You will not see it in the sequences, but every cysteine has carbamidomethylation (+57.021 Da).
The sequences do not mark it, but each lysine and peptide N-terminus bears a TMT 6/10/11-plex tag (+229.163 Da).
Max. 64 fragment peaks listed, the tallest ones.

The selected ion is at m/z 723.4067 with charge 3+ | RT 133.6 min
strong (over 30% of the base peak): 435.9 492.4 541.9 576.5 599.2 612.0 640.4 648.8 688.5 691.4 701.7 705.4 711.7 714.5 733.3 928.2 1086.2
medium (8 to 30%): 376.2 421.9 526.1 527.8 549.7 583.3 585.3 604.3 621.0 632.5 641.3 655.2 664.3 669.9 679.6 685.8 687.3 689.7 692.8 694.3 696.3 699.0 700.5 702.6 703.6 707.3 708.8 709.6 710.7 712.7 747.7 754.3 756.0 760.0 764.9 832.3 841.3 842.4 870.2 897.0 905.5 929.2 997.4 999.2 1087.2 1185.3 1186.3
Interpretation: LFNEHLVSASSNPALALR
Conf.: very strong
Chemical formula: C94[13C]4H159N26[15N]O28 | Calculated monoisotopic mass: 2167.1952 Da | Backbone bonds with an ion: 11 of 17 | Organism: Homo sapiens
Fragment annotation: b6^2 = 492.4, b5^2 = 435.9, b7^2 = 541.9, y11 = 1086.2, b4 = 733.3, y9 = 928.2, y12 = 1185.3, b12^2 = 764.9, b8^2 = 585.3, y10 = 999.2, y8 = 841.3, y11+i = 1087.2, y9+i = 929.2, b5 = 870.2, y7 = 754.3, b15^2 = 905.5, b10^2 = 664.3, b17^2 = 997.4, y5-NH3 = 526.1, y8+i = 842.4, y12+i = 1186.3

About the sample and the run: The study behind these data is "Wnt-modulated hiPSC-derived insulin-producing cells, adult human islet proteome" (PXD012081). The specimen is from Homo sapiens. Sample details: run type: fraction series; material: hiPSC-derived pancreatic endocrine cells and adult pancreatic islets (mixed in TMT pool); extract: basic pH reversed-phase peptide fraction. Proteolysis was carried out with trypsin. For these measurements the instrument was Orbitrap Fusion and fragmentation was done by CID. Expect fragment mass errors of up to 0.5 m/z.